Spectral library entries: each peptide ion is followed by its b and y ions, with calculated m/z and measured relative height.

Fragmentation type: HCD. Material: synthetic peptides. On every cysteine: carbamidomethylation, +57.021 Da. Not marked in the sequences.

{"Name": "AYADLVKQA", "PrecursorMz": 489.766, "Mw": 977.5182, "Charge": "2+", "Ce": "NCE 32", "peakList": [[218.11, 21, "y2"], [235.11, 100, "b2"], [306.14, 10, "b3"], [346.21, 70, "y3"], [421.17, 11, "b4"], [445.28, 25, "y4"], [534.26, 9, "b5"], [558.36, 15, "y5"], [633.32, 5, "b6"], [744.43, 51, "y7"], [907.49, 4, "y8"]]}

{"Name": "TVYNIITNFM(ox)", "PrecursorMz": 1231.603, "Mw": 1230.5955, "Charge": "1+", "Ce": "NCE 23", "peakList": [[166.05, 1, "y1"], [313.12, 16, "y2"], [427.16, 12, "y3"], [478.23, 17, "b4"], [528.21, 92, "y4"], [591.31, 81, "b5"], [641.30, 79, "y5"], [704.40, 86, "b6"], [754.38, 17, "y6"], [805.45, 45, "b7"], [868.42, 16, "y7"], [919.49, 39, "b8"], [1031.49, 37, "y8"], [1066.56, 100, "b9"]]}

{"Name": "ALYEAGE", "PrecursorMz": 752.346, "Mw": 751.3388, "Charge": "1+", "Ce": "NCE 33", "peakList": [[148.06, 42, "y1"], [185.13, 70, "b2"], [205.08, 71, "y2"], [276.12, 43, "y3"], [348.19, 100, "b3"], [405.16, 13, "y4"], [477.23, 52, "b4"], [568.22, 15, "y5"]]}

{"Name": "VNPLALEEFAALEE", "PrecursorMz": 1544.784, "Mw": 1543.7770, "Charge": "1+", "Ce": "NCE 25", "peakList": [[214.12, 2, "b2"], [311.17, 1, "b3"], [424.26, 6, "b4"], [461.22, 1, "y4"], [495.29, 17, "b5"], [608.38, 26, "b6"], [679.33, 2, "y6"], [737.42, 30, "b7"], [808.37, 2, "y7"], [866.46, 56, "b8"], [1013.53, 67, "b9"], [1050.50, 3, "y9"], [1084.57, 94, "b10"], [1155.60, 100, "b11"], [1268.69, 25, "b12"], [1331.67, 8, "y12"], [1397.73, 9, "b13"]]}

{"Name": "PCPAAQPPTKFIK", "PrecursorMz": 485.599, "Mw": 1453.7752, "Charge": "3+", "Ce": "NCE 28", "peakList": [[147.11, 10, "y1"], [258.09, 60, "b2"], [260.20, 2, "y2"], [355.14, 1, "b3"], [367.23, 2, "y6++"], [407.27, 4, "y3"], [415.76, 35, "y7++"], [426.18, 12, "b4"], [497.22, 24, "b5"], [535.36, 2, "y4"], [550.83, 6, "y10++"], [598.30, 4, "b11++"], [599.35, 100, "y11++"], [625.28, 15, "b6"], [679.37, 12, "y12++"], [733.46, 21, "y6"], [830.51, 69, "y7"], [958.57, 1, "y8"], [1029.61, 4, "y9"], [1100.65, 2, "y10"]]}